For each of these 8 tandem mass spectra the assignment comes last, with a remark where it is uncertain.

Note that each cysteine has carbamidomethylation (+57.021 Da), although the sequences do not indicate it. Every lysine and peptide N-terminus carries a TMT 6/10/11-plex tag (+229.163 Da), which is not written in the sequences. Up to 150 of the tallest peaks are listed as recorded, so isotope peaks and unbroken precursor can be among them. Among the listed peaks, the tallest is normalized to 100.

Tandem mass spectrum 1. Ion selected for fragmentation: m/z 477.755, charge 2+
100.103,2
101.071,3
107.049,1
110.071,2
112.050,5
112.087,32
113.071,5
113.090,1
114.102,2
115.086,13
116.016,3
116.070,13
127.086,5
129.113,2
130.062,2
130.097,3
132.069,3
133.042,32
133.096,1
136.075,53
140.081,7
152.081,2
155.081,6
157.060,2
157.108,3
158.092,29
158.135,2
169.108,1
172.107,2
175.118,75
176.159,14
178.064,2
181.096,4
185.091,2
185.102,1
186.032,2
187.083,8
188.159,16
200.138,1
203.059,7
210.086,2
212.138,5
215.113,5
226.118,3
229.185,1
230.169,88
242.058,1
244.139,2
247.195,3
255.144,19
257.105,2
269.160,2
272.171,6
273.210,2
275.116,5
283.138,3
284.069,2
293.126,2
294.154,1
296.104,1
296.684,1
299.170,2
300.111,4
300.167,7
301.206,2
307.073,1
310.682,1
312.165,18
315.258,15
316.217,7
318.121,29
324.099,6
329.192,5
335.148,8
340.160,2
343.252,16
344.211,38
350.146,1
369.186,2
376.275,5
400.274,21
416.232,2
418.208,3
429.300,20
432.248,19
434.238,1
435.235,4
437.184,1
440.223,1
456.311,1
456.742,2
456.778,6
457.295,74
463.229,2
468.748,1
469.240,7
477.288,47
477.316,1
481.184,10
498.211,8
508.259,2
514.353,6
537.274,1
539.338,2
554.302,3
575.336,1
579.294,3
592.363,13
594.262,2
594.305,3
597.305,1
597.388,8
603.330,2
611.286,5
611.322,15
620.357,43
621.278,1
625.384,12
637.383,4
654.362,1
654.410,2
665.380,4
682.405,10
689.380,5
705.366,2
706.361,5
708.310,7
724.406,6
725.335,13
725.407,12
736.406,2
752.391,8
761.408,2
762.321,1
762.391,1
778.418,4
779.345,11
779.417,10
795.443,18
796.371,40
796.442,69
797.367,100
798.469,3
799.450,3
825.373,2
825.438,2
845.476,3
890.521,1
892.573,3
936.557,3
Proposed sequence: unidentified

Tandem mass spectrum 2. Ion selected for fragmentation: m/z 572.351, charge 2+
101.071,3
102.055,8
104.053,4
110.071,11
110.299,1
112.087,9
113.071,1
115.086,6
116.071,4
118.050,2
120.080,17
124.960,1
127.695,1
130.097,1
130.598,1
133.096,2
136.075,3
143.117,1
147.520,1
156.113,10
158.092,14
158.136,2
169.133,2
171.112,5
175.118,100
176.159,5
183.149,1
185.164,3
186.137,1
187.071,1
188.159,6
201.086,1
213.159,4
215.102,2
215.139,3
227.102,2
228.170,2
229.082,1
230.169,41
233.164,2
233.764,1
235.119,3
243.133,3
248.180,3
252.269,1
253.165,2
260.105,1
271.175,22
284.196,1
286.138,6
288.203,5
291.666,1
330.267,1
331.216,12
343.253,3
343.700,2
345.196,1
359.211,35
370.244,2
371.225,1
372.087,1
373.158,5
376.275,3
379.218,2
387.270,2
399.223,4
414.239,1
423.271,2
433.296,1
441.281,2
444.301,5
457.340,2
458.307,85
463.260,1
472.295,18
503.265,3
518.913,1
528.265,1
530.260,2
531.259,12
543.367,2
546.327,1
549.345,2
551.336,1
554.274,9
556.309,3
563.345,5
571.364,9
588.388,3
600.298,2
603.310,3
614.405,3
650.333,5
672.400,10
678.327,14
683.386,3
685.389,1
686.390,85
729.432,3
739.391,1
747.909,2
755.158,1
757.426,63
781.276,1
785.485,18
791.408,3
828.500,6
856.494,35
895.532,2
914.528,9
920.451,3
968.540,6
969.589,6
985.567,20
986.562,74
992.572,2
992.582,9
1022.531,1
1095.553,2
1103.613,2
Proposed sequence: EIVDAVLR
Estimated probability: 90%
Explained intensity: 63%
Backbone bonds with an ion: 6 of 7
Species: Nematostella vectensis
Assigned peaks: 102.055 = imm(E); 112.087 = imm(R-NH3); 143.117 = internal AV-CO; 158.092 = y1-NH3; 171.112 = internal AV; 175.118 = y1; 185.164 = internal IV-CO; 187.071 = internal DA; 213.159 = internal IV; 215.102 = internal VD; 230.169 = tag ion; 271.175 = y2-NH3; 284.196 = internal AVL; 286.138 = internal VDA; 288.203 = y2; 331.216 = a1; 359.211 = b1; 370.244 = y3-NH3; 387.270 = y3; 399.223 = internal IVDA; 441.281 = y4-NH3; 444.301 = a2; 458.307 = y4; 472.295 = b2; 543.367 = a3; 556.309 = y5-NH3; 563.345 = parent-H2O²⁺; 672.400 = y6; 686.390 = b4; 729.432 = a5; 757.426 = b5; 785.485 = y7; 828.500 = a6; 856.494 = b6

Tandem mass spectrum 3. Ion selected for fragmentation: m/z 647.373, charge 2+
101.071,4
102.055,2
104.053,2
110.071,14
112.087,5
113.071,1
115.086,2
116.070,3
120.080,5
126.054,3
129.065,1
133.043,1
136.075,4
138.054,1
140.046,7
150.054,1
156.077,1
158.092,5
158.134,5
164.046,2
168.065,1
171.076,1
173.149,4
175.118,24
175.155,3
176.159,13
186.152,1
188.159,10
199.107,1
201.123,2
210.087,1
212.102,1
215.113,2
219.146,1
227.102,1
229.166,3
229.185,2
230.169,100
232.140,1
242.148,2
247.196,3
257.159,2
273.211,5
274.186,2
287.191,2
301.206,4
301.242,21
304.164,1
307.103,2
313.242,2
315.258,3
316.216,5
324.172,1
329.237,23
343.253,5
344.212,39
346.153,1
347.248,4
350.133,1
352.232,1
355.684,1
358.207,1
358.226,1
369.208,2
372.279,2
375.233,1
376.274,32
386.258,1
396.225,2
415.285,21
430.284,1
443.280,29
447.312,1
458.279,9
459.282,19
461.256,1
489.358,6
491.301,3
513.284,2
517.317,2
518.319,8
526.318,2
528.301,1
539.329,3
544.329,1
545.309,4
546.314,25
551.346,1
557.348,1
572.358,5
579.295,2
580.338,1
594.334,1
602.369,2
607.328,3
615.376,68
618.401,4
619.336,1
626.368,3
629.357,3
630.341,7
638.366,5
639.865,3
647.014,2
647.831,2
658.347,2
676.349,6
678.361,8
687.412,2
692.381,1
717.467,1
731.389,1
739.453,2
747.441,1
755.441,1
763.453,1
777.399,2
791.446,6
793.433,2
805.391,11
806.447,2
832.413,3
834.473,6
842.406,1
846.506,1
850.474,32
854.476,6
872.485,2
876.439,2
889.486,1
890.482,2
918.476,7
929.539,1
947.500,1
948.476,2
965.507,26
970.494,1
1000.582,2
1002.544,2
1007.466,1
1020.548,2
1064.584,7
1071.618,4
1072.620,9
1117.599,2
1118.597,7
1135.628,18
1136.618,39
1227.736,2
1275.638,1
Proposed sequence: VMSEEIK
Estimated probability: 50%
Assigned peaks: 102.055 = imm(E); 104.053 = imm(M); 230.169 = tag ion; 301.242 = a1; 329.237 = b1; 376.274 = y1; 489.358 = y2; 618.401 = y3; 638.366 = parent-H2O²⁺; 676.349 = b4; 747.441 = y4; 777.399 = a5; 805.391 = b5; 834.473 = y5; 890.482 = a6; 918.476 = b6; 947.500 = y6-H2O; 965.507 = y6

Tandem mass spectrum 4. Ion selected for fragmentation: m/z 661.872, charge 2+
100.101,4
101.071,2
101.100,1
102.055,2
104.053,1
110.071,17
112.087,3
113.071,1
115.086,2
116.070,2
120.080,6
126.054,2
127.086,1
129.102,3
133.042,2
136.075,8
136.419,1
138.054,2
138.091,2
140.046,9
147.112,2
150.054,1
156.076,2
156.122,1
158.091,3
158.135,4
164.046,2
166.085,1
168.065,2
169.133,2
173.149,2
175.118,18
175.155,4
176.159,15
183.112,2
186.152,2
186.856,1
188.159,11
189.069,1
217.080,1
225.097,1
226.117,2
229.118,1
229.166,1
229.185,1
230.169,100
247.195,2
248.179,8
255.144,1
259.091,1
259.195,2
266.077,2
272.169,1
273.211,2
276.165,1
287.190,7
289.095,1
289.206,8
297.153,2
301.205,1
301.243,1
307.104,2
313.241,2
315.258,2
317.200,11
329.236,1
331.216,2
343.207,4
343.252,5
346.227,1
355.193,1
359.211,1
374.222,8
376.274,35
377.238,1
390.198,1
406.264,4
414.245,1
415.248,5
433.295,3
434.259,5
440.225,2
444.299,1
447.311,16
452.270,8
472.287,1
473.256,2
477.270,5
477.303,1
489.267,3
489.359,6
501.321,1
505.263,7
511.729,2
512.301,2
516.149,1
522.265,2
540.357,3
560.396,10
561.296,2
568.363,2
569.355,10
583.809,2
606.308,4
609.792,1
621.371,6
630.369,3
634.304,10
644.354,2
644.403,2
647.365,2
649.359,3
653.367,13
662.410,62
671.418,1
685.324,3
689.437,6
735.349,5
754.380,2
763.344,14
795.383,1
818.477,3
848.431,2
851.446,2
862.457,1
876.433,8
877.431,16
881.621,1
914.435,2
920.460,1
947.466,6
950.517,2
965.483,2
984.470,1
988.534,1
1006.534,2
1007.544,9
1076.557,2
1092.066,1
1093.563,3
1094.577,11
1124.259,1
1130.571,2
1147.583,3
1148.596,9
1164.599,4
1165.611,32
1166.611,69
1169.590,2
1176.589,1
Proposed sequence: no confident match

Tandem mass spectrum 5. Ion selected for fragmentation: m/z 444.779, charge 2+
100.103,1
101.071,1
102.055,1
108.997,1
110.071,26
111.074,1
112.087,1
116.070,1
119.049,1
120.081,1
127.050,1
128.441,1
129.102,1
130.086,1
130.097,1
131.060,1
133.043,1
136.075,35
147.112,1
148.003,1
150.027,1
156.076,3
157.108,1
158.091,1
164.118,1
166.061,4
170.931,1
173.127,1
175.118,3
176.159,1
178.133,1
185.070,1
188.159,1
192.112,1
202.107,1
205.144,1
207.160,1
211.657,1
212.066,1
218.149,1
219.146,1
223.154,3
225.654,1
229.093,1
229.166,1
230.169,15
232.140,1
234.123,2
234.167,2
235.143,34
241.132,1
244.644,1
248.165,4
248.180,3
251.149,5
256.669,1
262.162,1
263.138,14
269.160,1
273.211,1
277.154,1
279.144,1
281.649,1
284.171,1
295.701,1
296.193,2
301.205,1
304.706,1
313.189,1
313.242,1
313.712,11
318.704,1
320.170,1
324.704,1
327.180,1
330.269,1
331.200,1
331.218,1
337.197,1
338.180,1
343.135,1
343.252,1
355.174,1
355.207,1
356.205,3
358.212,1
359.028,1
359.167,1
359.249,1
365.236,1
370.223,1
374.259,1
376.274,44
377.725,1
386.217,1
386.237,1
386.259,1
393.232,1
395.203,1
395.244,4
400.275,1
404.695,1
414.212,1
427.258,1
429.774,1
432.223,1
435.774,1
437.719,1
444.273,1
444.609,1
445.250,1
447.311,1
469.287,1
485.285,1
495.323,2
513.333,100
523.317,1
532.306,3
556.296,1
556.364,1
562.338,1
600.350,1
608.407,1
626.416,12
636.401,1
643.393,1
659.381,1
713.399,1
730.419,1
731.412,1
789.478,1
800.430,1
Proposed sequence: unidentified

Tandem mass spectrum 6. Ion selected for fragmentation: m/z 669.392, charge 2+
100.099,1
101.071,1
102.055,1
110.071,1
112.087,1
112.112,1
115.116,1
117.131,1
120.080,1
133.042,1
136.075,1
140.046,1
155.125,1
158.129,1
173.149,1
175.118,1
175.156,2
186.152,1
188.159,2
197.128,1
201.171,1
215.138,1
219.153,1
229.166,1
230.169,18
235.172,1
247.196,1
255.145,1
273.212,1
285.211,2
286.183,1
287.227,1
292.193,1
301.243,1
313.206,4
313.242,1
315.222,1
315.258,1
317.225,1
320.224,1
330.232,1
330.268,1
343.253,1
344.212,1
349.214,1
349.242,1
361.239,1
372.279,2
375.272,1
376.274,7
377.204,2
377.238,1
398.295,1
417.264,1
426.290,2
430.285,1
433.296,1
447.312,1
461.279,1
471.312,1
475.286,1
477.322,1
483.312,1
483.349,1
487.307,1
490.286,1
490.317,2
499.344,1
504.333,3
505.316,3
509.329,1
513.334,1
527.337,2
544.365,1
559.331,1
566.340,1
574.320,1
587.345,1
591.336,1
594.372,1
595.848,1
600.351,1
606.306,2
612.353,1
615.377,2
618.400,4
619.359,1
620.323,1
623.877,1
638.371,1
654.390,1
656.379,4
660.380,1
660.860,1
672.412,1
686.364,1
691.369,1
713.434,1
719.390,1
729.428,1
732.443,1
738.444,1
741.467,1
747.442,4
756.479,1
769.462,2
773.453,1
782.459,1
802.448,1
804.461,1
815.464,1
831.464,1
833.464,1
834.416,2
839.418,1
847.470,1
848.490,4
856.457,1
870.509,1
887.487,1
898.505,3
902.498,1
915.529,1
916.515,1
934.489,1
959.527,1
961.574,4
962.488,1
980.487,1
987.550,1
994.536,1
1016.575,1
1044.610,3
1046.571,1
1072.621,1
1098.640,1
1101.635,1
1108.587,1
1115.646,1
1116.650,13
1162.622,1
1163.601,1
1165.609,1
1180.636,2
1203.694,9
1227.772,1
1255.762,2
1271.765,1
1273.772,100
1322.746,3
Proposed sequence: unidentified

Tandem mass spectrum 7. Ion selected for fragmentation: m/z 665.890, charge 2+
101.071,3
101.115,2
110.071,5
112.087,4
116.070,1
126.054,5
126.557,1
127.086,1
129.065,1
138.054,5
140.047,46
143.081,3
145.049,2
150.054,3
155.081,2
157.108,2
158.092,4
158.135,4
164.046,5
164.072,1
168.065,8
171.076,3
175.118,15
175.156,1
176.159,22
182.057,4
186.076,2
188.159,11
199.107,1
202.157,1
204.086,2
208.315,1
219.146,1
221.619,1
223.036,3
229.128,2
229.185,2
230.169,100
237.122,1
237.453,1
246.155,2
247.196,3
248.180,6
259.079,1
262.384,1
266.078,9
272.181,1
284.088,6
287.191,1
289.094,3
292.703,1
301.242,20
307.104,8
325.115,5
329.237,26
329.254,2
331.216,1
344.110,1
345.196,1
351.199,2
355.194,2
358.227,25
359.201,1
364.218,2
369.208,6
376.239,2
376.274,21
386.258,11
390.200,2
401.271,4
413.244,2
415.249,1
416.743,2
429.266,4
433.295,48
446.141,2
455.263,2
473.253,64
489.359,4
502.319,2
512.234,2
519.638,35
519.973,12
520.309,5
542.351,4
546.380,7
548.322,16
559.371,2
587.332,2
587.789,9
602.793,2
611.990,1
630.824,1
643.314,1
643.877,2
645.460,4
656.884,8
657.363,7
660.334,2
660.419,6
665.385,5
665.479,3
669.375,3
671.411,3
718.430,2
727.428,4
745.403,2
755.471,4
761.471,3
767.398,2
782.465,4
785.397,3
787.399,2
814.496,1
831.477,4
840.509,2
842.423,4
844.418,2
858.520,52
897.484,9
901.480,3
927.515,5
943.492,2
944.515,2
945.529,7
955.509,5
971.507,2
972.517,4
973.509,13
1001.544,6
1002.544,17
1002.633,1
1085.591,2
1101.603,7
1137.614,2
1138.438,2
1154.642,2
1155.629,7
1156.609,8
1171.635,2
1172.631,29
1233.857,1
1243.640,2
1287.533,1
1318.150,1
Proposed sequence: QDPTNGLK
Estimated probability: 95%
Explained intensity: 32%
Backbone bonds with an ion: 7 of 7
Species: Nematostella vectensis
Assigned peaks: 101.071 = imm(Q); 230.169 = tag ion; 358.227 = b1; 376.274 = y1; 473.253 = b2; 489.359 = y2; 546.380 = y3; 656.884 = parent-H2O²⁺; 660.419 = y4; 761.471 = y5; 767.398 = b5-H2O; 785.397 = b5; 840.509 = y6-H2O; 842.423 = b6; 858.520 = y6; 955.509 = b7

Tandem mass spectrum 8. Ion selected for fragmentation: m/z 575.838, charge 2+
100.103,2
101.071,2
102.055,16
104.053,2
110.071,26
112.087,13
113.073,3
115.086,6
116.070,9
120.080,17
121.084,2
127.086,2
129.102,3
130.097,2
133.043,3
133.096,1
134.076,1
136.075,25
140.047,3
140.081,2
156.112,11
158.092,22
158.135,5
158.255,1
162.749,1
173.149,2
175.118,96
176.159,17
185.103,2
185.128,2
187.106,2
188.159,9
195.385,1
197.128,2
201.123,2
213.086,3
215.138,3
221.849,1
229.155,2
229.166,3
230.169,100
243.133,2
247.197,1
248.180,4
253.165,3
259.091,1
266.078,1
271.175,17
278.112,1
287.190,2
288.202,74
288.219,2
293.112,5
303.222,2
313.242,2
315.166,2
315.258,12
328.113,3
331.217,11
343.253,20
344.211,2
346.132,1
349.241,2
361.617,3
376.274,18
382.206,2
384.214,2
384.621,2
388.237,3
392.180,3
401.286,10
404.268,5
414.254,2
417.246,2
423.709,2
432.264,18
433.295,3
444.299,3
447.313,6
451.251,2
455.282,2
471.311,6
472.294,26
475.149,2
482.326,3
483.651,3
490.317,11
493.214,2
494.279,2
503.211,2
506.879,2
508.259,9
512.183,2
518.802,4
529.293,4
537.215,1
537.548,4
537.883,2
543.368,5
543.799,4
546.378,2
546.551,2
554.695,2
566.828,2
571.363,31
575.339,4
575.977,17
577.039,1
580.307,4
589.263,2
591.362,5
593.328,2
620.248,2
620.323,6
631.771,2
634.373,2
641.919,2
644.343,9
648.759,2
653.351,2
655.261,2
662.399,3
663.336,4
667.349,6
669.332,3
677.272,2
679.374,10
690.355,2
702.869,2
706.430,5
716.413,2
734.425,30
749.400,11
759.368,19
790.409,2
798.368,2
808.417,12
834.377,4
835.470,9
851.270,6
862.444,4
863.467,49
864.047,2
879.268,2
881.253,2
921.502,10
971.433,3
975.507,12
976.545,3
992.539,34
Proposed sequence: LEVYELR
Estimated probability: 80%
Assigned peaks: 102.055 = imm(E); 112.087 = imm(R-NH3); 136.075 = imm(Y); 158.092 = y1-NH3; 175.118 = y1; 215.138 = internal EL-CO; 230.169 = tag ion; 243.133 = internal EL; 271.175 = y2-NH3; 288.202 = y2; 293.112 = internal YE; 315.258 = a1; 343.253 = b1; 392.180 = internal EVY; 417.246 = y3; 444.299 = a2; 472.294 = b2; 543.368 = a3; 566.828 = parent-H2O²⁺; 571.363 = b3; 580.307 = y4; 679.374 = y5; 706.430 = a4; 716.413 = b4-H2O; 734.425 = b4; 790.409 = y6-H2O; 808.417 = y6; 835.470 = a5; 863.467 = b5; 976.545 = b6

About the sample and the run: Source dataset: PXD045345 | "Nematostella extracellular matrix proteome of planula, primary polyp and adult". The sample is from Nematostella vectensis. Proteins were digested with trypsin. Acquisition instrument: Q Exactive.